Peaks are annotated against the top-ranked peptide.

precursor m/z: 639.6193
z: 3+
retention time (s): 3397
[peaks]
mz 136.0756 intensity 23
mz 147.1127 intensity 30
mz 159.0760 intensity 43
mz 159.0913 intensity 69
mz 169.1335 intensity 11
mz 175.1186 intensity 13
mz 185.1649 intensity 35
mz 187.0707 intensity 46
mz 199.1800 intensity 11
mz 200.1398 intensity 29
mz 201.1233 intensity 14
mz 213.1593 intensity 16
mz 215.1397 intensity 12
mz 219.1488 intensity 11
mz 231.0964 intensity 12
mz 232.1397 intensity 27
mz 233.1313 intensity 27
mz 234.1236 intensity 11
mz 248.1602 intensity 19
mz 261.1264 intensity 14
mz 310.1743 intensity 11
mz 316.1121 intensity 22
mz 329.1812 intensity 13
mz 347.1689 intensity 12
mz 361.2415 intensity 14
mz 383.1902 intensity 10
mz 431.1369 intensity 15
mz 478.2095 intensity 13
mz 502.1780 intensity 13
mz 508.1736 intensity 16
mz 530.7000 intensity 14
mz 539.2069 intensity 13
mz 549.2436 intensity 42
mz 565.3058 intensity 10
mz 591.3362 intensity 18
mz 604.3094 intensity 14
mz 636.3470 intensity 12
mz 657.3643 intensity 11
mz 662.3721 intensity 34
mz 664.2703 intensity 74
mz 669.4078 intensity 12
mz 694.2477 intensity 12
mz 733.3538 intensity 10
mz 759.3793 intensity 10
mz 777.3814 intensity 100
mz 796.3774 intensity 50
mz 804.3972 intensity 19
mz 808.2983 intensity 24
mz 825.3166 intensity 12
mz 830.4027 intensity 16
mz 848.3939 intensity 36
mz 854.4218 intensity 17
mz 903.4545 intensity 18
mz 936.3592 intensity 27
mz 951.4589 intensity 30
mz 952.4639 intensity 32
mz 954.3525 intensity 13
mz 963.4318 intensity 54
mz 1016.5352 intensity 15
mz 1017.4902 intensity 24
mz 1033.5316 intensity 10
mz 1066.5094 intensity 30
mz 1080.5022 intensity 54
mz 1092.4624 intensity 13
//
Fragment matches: 147.1127 (y1), 248.1602 (y2), 361.2415 (y3), 591.3362 (y5), 662.3721 (y6), 187.0707 (b2), 759.3793 (y7-H2O), 508.1736 (b5-H2O), 694.2477 (b6-H2O), 808.2983 (b7-H2O), 936.3592 (b8-H2O), 159.0760 (a2), 159.0913 (W immonium)
Peptide: EGDSHWNQWDATELTK
Match confidence: strong
Modified residues: none
Theoretical neutral mass: 1915.8337 Da
Error: +1.3 ppm
Matched intensity: 24%
Backbone bonds with an ion: 6 of 15
From protein: S-formylglutathione hydrolase (A0A7M7Q0H1)
Protein positions: 197-212
Stretches of unproven order: E1-G2, D3-D10, T12-E13
Likely interfering peptide: DAEDALDAMDGR/2 at m/z 639.77, with 175.1186 (y1), 232.1397 (y2), 316.1121 (b3), 347.1689 (y3), 431.1369 (b4), 478.2095 (y4), 502.1780 (b5), 549.2436 (y5), 664.2703 (y6), 848.3939 (y8), 1092.4624 (y10)

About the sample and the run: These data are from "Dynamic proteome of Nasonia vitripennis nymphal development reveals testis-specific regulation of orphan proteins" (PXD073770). The sample material stems from Nasonia vitripennis. Protein digestion was performed with trypsin. The mass spectrometer was Q Exactive HF.